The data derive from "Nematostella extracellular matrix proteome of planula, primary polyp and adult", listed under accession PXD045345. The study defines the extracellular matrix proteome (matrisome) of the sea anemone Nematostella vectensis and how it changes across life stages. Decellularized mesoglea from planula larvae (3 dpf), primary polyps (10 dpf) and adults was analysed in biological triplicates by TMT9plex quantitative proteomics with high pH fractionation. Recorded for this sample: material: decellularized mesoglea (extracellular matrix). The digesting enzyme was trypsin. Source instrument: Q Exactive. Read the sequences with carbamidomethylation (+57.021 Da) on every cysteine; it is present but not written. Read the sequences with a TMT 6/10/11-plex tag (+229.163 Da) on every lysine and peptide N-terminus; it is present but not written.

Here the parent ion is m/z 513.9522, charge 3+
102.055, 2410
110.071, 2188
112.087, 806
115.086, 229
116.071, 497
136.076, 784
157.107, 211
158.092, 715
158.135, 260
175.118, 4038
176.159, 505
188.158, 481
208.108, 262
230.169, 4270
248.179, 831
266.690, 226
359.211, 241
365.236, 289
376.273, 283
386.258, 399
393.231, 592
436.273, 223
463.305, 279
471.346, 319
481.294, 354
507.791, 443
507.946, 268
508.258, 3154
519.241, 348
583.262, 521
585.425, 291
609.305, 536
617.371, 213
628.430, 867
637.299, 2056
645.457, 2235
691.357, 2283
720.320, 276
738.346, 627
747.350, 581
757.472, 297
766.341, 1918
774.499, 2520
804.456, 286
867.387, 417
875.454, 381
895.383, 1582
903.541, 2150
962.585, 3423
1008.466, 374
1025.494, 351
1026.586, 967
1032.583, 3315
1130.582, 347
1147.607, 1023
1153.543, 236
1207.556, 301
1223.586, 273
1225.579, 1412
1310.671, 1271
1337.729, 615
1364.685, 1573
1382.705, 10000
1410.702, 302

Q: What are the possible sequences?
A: YDEEELKR (0.99)

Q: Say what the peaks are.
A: 230.169 whole tag; 175.118 y1; 1032.583 y6; 508.258 b2; 774.499 y4; 102.055 immonium E; 645.457 y3; 903.541 y5; 637.299 b3; 766.341 b4; 895.383 b5; 1147.607 y7; 628.430 y3-17; 112.087 immonium R-17; 136.076 immonium Y; 158.092 y1-17; 738.346 a4; 393.231 b1; 609.305 a3; 507.791 y6-18^2; 867.387 a5; 1008.466 b6; 1130.582 y7-17; 471.346 internal LK; 757.472 y4-17; 365.236 a1; 507.946 prec-18^3; 266.690 y2^2; 157.107 y1-18

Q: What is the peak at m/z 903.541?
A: Peak at m/z 903.541, assigned y5: the last 5 residues (EELKR), charge 1+.

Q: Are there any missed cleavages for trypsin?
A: Yes, 1; the enzyme did not cut after K7.